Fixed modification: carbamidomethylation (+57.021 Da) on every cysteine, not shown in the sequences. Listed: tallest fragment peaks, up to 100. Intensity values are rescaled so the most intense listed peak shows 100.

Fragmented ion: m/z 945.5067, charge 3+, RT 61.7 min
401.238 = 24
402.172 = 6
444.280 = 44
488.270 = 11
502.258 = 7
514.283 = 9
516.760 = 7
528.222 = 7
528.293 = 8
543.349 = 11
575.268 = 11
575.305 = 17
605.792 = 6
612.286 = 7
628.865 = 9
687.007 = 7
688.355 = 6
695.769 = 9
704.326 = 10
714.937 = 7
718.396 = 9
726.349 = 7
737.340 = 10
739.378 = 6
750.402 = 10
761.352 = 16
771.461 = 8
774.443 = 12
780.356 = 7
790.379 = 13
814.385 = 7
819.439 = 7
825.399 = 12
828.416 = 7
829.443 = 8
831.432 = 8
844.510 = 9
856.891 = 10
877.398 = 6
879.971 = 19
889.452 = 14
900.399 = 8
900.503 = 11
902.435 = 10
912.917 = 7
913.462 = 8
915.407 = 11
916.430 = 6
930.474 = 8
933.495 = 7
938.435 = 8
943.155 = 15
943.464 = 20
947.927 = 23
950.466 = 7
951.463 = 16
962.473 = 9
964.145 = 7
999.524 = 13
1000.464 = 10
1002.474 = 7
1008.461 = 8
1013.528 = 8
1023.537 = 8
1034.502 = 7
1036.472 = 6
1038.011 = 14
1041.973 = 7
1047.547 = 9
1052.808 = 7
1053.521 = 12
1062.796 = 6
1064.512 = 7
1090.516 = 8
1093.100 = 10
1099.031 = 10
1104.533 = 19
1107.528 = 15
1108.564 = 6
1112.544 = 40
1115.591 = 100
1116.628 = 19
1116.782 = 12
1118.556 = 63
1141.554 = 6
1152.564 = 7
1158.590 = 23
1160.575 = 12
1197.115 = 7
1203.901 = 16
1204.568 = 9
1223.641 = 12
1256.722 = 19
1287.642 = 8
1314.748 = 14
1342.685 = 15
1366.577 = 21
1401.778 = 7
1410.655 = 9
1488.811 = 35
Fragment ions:
y4	444.280
y5 +V	543.349
y7 +VE	771.461
y8 +E	900.503
y10 +EE	1158.590
y11 +E	1287.642
b15++	774.443
y10-NH3	1141.554
Putative IDs:
1. LNLHGIVSVESATLLEEEEVEVPVTK (0.60)
2. other (0.40)
Neutral mass: 2833.498 Da

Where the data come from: Taxon: Arabidopsis thaliana. Conditions of this sample: extract: IgG bead affinity purification, in-gel tryptic digest. Cleaved with trypsin. MS used: maXis.